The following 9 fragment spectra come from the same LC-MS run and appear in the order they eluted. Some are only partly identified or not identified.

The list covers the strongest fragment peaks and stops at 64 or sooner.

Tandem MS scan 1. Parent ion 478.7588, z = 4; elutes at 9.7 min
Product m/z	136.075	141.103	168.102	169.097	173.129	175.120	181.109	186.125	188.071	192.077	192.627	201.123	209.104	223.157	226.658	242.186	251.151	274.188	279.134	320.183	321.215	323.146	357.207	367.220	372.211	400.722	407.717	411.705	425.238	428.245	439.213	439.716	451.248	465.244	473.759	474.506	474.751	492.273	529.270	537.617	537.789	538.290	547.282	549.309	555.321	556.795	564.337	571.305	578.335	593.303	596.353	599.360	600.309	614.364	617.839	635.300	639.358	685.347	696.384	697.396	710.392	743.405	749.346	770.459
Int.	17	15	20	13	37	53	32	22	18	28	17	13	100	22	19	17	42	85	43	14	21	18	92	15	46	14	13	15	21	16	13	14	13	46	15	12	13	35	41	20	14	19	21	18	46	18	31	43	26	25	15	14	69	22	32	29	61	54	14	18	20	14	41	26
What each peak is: 175.120 -> y1 +R, 274.188 -> y2 +V, 428.245 -> y7++, 492.273 -> y8++ +Q, 556.795 -> y9++ +E, 600.309 -> y10++ +S, 192.627 -> b3++ +ARR, 357.207 -> b6++ +ITD, 400.722 -> b7++ +S, 465.244 -> b8++ +E, 529.270 -> b9++ +Q, 593.303 -> b10++ +Q, 639.358 -> y5-NH3, 320.183 -> y5-NH3++, 710.392 -> y6-NH3, 367.220 -> b3-NH3, 696.384 -> b6-NH3, 474.506 -> parent-NH3++++
Likeliest peptide: ARRITDSEQQAPREVR - 0.99
Neutral mass: 1911.006 Da | Cleavage: one end was not made by the enzyme | Stretches of unproven order: A1-R3, I4-D6, A11-E14

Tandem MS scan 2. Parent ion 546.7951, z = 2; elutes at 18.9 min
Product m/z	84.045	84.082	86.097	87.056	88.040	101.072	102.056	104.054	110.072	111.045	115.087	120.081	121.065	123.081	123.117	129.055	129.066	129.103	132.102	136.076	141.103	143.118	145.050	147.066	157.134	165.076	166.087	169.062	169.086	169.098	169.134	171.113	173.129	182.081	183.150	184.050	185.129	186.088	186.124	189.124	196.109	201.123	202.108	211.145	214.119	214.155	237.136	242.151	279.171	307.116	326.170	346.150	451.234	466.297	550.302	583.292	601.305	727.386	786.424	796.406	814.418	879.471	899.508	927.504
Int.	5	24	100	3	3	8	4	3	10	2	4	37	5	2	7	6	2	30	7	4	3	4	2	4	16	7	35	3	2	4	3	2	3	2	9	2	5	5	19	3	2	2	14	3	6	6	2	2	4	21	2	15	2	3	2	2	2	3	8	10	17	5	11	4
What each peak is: 166.087 -> y1 +F, 279.171 -> y2 +L, 879.471 -> y9, 214.119 -> b2 +NV, 727.386 -> b8, 814.418 -> b9 +S, 927.504 -> b10 +L, 196.109 -> b2-H2O, 796.406 -> b9-H2O, 87.056 -> a1, 186.124 -> a2, 786.424 -> a9, 899.508 -> a10, 173.129 -> int(SL-CO), 201.123 -> int(SL), 86.097 -> immonium L/I, 120.081 -> immonium F
Likeliest peptide: NVVRGSGGSLF - 0.75 or anything else - 0.25
Neutral mass: 1091.576 Da

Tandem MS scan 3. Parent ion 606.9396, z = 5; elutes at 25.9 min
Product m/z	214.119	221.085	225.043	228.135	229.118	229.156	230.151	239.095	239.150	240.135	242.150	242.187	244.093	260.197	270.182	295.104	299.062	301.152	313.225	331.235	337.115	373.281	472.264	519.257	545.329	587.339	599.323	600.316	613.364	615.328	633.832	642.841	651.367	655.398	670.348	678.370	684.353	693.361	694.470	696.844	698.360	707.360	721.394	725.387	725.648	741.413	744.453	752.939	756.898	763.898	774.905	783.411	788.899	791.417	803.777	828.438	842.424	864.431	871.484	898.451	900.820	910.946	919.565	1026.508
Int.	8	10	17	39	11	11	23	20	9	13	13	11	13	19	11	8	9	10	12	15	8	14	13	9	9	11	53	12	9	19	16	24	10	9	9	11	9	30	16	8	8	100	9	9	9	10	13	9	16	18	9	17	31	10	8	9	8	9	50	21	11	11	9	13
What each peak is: 331.235 -> y3 +KAL, 230.151 -> y4++ +Q, 214.119 -> b2 +VN, 599.323 -> b10++, 642.841 -> b11++ +S, 707.360 -> b12++ +E, 763.898 -> b13++ +I, 741.413 -> b19+++, 313.225 -> y3-H2O, 633.832 -> b11-H2O++, 698.360 -> b12-H2O++
Likeliest peptide: VNLRERNTVDSEIQVIRAKADYQKAL picked at isotope +1 - 0.90
Neutral mass: 3029.662 Da (M+1 peak) | Stretches of unproven order: V1-N2, L3-D10, Q14-K19, A20-Y22, K24-L26

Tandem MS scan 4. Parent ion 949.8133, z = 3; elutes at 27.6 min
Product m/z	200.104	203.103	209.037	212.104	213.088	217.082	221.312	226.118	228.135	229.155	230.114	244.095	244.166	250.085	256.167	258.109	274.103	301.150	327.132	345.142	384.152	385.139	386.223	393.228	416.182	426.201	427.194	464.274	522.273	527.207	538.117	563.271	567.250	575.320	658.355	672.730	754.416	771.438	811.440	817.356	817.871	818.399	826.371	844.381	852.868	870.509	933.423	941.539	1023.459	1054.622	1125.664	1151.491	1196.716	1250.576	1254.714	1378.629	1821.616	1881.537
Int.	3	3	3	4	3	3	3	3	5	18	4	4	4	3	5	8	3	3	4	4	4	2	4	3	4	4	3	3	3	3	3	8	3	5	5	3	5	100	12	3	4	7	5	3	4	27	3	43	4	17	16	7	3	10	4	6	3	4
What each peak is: 575.320 -> y5, 771.438 -> y7 +PV, 386.223 -> y7++, 870.509 -> y8 +V, 941.539 -> y9 +A, 1054.622 -> y10 +I, 1125.664 -> y11 +A, 1196.716 -> y12 +A, 818.399 -> b8, 1151.491 -> b11 +GM[Oxidation]E, 1250.576 -> b12 +V, 1378.629 -> b13 +Q, 826.371 -> b16++ +DTG, 754.416 -> y7-NH3, 258.109 -> b3-H2O, 567.250 -> b11-H2O++, 817.356 -> b16-H2O++, 852.868 -> b17-H2O++, 200.104 -> int(GAA), 212.104 -> int(TGA-H2O), 217.082 -> int(TD), 228.135 -> int(VQ), 230.114 -> int(TGA), 244.095 -> int(QD), 256.167 -> int(AAI), 274.103 -> int(TDG), 301.150 -> int(TGAA), 327.132 -> int(QDT-H2O), 345.142 -> int(QDT)
Likeliest peptide: SSTDGLTRGM[Oxidation]EVQDTGAAIAVPVGRETL - 0.90
Neutral mass: 2846.418 Da | Cleavage: one end was not made by the enzyme | Stretches of unproven order: S1-R8, G9-E11, D14-G16, P22-V23, G24-L28

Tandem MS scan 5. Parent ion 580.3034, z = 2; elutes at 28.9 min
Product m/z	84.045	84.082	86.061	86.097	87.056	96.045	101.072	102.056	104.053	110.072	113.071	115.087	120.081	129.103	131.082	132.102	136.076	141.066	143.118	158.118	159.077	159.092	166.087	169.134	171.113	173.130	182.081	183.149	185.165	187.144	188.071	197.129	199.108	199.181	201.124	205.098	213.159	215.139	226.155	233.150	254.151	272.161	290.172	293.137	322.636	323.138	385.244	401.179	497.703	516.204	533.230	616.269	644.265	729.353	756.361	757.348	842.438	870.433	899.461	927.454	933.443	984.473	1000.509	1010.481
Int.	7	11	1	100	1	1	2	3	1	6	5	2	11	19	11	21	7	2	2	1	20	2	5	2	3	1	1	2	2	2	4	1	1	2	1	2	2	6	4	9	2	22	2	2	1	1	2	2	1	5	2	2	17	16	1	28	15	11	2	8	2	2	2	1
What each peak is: 132.102 -> y1 +L, 233.150 -> y2 +T, 290.172 -> y3 +G, 401.179 -> b3 +[Formyl]-SER, 516.204 -> b4 +D, 644.265 -> b5 +Q, 322.636 -> b5++, 757.348 -> b6 +L, 870.433 -> b7 +I, 927.454 -> b8 +G, 215.139 -> y2-H2O, 272.161 -> y3-H2O, 385.244 -> y4-H2O, 616.269 -> a5, 729.353 -> a6, 842.438 -> a7, 899.461 -> a8, 131.082 -> int(GT-CO), 141.066 -> int(GT-H2O), 143.118 -> int(IG-CO), 159.077 -> int(GT), 171.113 -> int(IG), 84.045 -> immonium E-H2O, 86.097 -> immonium L/I, 101.072 -> immonium Q, 102.056 -> immonium E
Likeliest peptide: [Formyl]-SERDQLIGTL - 0.85 or anything else - 0.15
Neutral mass: 1158.592 Da | Stretches of unproven order: S1-R3

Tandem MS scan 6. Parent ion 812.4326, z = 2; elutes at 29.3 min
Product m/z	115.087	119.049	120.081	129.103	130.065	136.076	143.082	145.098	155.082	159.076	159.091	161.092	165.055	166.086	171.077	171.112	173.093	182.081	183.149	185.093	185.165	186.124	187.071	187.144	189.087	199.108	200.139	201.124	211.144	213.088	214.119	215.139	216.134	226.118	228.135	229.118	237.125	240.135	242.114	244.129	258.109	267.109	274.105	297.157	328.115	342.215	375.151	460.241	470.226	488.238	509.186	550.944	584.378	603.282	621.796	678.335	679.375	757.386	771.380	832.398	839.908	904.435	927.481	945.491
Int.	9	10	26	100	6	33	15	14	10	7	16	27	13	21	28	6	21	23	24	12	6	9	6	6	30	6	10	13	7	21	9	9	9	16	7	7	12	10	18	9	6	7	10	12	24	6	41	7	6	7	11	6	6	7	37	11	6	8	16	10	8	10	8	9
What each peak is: 166.086 -> y1 +F, 237.125 -> y2 +A, 679.375 -> y7, 189.087 -> b2 +TS, 375.151 -> b4 +AD, 488.238 -> b5 +I, 832.398 -> b8 +DKT, 945.491 -> b9 +I, 171.077 -> b2-H2O, 242.114 -> b3-H2O, 470.226 -> b5-H2O, 927.481 -> b9-H2O, 161.092 -> a2, 460.241 -> a5, 214.119 -> int(AAA), 226.118 -> int(AAT-H2O), 244.129 -> int(AAT), 274.105 -> int(SAD), 342.215 -> int(KAAA), 120.081 -> immonium F
Likeliest peptide: TSADIDKTIKAAATAF - 0.90
Neutral mass: 1622.851 Da | Cleavage: one end was not made by the enzyme | Stretches of unproven order: T1-S2, A3-D4, D6-T8, K10-T14

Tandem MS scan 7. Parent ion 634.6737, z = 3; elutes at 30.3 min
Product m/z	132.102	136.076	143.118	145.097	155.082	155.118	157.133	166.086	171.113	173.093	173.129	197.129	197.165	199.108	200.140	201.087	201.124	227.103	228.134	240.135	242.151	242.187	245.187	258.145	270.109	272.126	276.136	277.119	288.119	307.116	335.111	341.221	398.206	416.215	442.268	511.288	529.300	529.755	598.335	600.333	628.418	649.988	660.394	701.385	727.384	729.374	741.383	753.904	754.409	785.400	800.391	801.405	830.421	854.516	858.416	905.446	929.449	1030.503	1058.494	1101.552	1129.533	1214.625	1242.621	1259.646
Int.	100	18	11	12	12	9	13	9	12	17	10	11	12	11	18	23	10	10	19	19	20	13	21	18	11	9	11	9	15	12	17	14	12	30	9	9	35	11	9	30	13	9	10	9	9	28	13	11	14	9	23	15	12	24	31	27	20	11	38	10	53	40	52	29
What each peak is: 132.102 -> y1 +L, 245.187 -> y2 +L, 660.394 -> y6, 600.333 -> b5, 729.374 -> b6 +E, 858.416 -> b7 +E, 929.449 -> b8 +A, 1058.494 -> b9 +E, 529.755 -> b9++, 1129.533 -> b10 +A, 1242.621 -> b11 +I, 741.383 -> b13-H2O++, 830.421 -> a7, 1030.503 -> a9, 1214.625 -> a11, 270.109 -> int(ESA-H2O), 272.126 -> int(AEA), 288.119 -> int(ESA), 416.215 -> int(KESA), 442.268 -> int(EAIK)
Likeliest peptide: MARLQEEAEAIKESALL - 0.99
Neutral mass: 1900.999 Da | Cleavage: one end was not made by the enzyme | Stretches of unproven order: M1-Q5, K12-A15

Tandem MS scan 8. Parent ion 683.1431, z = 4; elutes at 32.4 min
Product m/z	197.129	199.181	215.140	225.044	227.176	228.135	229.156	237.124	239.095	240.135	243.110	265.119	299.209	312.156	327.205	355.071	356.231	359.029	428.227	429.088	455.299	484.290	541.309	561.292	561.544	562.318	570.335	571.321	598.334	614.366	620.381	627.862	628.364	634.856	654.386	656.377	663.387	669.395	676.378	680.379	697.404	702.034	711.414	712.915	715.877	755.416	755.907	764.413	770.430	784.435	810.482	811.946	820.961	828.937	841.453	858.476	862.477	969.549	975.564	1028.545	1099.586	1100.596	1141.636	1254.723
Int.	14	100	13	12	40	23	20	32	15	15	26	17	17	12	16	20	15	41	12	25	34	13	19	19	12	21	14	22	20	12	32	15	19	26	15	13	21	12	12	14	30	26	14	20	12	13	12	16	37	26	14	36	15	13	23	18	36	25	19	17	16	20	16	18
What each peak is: 620.381 -> y6, 862.477 -> y8 +NQ, 975.564 -> y9 +I, 227.176 -> b2 +II, 784.435 -> b7, 841.453 -> b8 +G, 969.549 -> b9 +K, 1141.636 -> b11 +TA, 571.321 -> b11++, 1254.723 -> b12 +I, 627.862 -> b12++, 663.387 -> b13++ +A, 712.915 -> b14++ +V, 770.430 -> b15++ +D, 820.961 -> b16++ +T, 562.318 -> b11-H2O++, 811.946 -> b16-H2O++, 199.181 -> a2, 197.129 -> int(TI-H2O), 215.140 -> int(TI), 228.135 -> int(IN), 243.110 -> int(NQ), 299.209 -> int(KGL), 327.205 -> int(GLGV), 356.231 -> int(KGLG), 428.227 -> int(NQKG), 484.290 -> int(INQK), 628.364 -> b12++ 13C
Likeliest peptide: IIGDRQTGKTAIAVDTIINQKGLGVF picked at isotope +1 - 0.99
Neutral mass: 2728.543 Da (M+1 peak) | Stretches of unproven order: G3-T7, T10-A11, N19-Q20, K21-F26

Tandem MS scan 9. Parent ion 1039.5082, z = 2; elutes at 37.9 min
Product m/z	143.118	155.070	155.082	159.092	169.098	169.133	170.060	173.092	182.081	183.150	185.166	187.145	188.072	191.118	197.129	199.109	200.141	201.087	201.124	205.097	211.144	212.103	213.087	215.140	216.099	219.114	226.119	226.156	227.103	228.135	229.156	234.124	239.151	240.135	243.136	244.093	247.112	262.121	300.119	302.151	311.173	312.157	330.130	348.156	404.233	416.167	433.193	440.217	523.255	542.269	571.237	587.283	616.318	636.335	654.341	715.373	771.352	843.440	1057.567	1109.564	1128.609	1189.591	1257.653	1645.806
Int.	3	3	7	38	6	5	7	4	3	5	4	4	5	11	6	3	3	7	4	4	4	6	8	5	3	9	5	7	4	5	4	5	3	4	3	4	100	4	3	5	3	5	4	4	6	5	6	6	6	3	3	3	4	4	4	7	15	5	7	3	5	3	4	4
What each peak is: 247.112 -> y2 +PM, 433.193 -> y3 +W, 404.233 -> b3 +KQF, 616.318 -> b5 +PD, 715.373 -> b6 +V, 843.440 -> b7 +Q, 1057.567 -> b9 +TI, 1128.609 -> b10 +A, 1257.653 -> b11 +E, 1645.806 -> b15, 239.151 -> b2-H2O, 240.135 -> b2-NH3, 155.082 -> int(TA-H2O), 173.092 -> int(TA), 187.145 -> int(TI-CO), 197.129 -> int(TI-H2O), 200.141 -> int(VQ-CO), 201.087 -> int(AE), 213.087 -> int(PD), 215.140 -> int(TI), 228.135 -> int(VQ), 312.157 -> int(PDV), 330.130 -> int(AEE), 440.217 -> int(PDVQ), 159.092 -> immonium W
Likeliest peptide: KQFPDVQTIAEESTAWPM - 0.90
Neutral mass: 2077.002 Da | Cleavage: one end was not made by the enzyme | Stretches of unproven order: K1-F3, P4-D5, T8-I9, E12-A15, P17-M18

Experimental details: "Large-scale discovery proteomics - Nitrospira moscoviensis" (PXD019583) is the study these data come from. Sample: Nitrospira moscoviensis. The sample: strain: M-1; genome: NZ_CP011801.1; material: cells; medium: NOB mineral salts medium with nitrite; setting: membrane bioreactor, steady state; extract: membrane protein fraction (DDM solubilised). Protease used: chymotrypsin. Which instrument? Q Exactive.